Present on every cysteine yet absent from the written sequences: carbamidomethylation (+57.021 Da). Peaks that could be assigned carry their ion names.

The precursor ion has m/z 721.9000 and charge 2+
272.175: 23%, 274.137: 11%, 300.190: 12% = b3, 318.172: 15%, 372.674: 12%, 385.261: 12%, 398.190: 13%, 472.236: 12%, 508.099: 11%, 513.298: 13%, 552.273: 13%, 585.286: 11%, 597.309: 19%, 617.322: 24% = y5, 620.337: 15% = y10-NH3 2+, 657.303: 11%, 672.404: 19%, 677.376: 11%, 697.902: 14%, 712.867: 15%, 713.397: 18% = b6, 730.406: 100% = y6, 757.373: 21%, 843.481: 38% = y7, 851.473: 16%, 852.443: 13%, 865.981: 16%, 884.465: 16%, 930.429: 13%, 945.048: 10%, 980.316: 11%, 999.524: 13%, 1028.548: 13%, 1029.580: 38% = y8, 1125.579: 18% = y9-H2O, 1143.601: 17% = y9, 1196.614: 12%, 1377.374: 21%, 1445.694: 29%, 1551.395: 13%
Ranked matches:
  SVLNWLLNDLQK | highly likely
PTMs: none | Chemical formula: C66H107N17O19 | Specificity: one end was not made by the enzyme | Order not fixed by the main ion series: S1-L3, N8-K12

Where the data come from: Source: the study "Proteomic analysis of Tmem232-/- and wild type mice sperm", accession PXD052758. The biological material was derived from Mus musculus. Experimental condition: material: sperm from caudal epididymis; time: 8 weeks old; multiplexed genotypes: Tmem232 knockout and wild type. Protease: trypsin. Data acquired on timsTOF Pro. The software merged each recognised isotope cluster into one peak at charge 1.